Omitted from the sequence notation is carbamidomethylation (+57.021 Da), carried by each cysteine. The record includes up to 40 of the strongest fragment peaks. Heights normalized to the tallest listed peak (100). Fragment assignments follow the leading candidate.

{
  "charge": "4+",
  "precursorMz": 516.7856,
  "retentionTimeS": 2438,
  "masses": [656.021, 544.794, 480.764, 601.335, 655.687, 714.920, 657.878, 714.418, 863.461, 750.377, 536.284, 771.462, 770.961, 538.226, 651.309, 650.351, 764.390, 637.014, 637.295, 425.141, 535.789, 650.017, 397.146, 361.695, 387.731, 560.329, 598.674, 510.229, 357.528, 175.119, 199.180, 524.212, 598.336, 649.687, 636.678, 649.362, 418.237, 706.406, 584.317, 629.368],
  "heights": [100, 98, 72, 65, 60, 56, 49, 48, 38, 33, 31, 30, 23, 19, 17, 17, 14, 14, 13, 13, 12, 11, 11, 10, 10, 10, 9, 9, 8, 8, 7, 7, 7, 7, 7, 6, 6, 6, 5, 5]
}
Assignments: y6(2+) 387.731, y8(2+) +GE 480.764, y9(2+) +Q 544.794, y10(2+) +L 601.335, y11(2+) +L 657.878, y12(2+) +L 714.418, y13(2+) +L 770.961, y15(3+) +DH 598.336, y16(3+) +D 636.678, y17(3+) +G 655.687, b5 524.212, b6 +L 637.295, b7 +L 750.377, b8 +L 863.461, y5-NH3 629.368, y9-H2O(2+) 535.789, y9-NH3(2+) 536.284, y11-NH3(2+) 649.362, int. GDDH 425.141, y15(3+) M+1 598.674, y16(3+) M+1 637.014, y17(3+) M+1 656.021, y12(2+) M+1 714.920, y13(2+) M+1 771.462
Sequence: VGDDHLLLLQGEQLRRTT (very high)
Intensity explained: 83%
Bond coverage: 10 of 17
Protein: Kallikrein-10 (KLK10, O43240)
Position in protein: 96-113
Residues the ladder does not order: D4-H5, G11-E12, Q13-T18

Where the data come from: The sample was taken from Homo sapiens. Precursor fragmentation: HCD.